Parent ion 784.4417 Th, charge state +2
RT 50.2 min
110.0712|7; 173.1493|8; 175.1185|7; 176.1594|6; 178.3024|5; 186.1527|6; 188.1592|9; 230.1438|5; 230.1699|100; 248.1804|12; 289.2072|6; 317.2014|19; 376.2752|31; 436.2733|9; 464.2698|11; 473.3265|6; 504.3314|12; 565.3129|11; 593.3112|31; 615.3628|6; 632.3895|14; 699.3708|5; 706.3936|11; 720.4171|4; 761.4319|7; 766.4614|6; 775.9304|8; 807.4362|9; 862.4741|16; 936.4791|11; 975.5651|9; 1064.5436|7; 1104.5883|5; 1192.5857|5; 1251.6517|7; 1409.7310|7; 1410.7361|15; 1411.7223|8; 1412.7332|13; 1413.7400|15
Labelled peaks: 376.2752 (y1 +K(+229.16)), 504.3314 (y2 +Q), 632.3895 (y3 +Q), 761.4319 (y4 +E), 862.4741 (y5 +T), 975.5651 (y6 +L), 1104.5883 (y7 +E), 1251.6517 (y8 +F), 317.2014 (b1 +(+229.16)-S), 464.2698 (b2 +F), 593.3112 (b3 +E), 706.3936 (b4 +L), 807.4362 (b5 +T), 936.4791 (b6 +E), 1064.5436 (b7 +Q), 1192.5857 (b8 +Q), 615.3628 (y3-NH3), 289.2072 (a1), 436.2733 (a2), 565.3129 (a3), 775.9304 (precursor-NH3++), 230.1699 (tag ion)
Best hit: (+229.16)-SFELTEQQK(+229.16) (99%)
Mods: a TMT 6/10/11-plex tag on the N-terminus and a TMT 6/10/11-plex tag on K9; Elemental formula: C64[13C]8H116N14[15N]2O22; Error: +1.9 ppm; Bond coverage: 8 of 8; Source protein: Medium-chain specific acyl-CoA dehydrogenase, mitochondrial (Acadm, P45952); Location: 38-46; Organism: Mus musculus; Neutral mass: 1566.869 Da; Residues whose order the peaks leave open: none

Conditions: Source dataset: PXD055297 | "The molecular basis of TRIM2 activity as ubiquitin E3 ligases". The study covers Homo sapiens and Mus musculus. The sample: method: TMT isobaric labelling, high pH reversed-phase fractionation, nanoLC-MS/MS DDA; fraction: fraction 11. For digestion, trypsin was used. For these spectra the fragmentation method was HCD.